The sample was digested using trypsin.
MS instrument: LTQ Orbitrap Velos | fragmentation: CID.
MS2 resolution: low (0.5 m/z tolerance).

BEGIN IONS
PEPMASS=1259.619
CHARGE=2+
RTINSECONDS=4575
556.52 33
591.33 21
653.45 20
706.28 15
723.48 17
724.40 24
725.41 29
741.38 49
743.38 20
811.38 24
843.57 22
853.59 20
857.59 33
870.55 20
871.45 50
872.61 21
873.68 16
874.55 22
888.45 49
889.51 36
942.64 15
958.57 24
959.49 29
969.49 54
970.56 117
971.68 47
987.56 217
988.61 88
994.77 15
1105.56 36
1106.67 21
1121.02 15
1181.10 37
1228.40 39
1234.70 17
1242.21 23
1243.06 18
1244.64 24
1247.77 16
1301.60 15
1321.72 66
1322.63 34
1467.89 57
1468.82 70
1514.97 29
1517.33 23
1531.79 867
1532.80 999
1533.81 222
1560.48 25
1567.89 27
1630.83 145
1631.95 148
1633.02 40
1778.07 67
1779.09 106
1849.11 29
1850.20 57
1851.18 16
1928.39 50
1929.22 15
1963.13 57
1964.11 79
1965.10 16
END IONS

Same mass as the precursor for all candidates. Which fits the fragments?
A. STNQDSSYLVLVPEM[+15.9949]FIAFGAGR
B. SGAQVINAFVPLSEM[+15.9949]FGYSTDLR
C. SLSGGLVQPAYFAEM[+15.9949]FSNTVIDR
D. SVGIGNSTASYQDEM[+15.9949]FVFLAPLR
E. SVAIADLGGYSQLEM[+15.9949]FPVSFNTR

Chosen: B (SGAQVINAFVPLSEM[+15.9949]FGYSTDLR).

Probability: 99%
Identified fragments: b6 (556.52), y5 (591.33), b7-NH3 (653.45), b8-H2O (723.48), b8-NH3 (724.40), b8 (741.38), y7 (811.38), b9-H2O (870.55), b9-NH3 (871.45), b9-NH3 M+1 (872.61), b9 (888.45), y8 (958.57), a10 (959.49), b10-H2O (969.49), b10-NH3 (970.56), b10-NH3 M+1 (971.68), b10 (987.56), b10 M+1 (988.61), y9 (1105.56), y9 M+1 (1106.67), y10 (1234.70), y11 (1321.72), y11 M+1 (1322.63), y13 (1531.79), a15 (1532.80), y14 (1630.83), y14 M+1 (1631.95), y15 (1778.07), y16 (1849.11), y17 (1963.13), y17 M+1 (1964.11)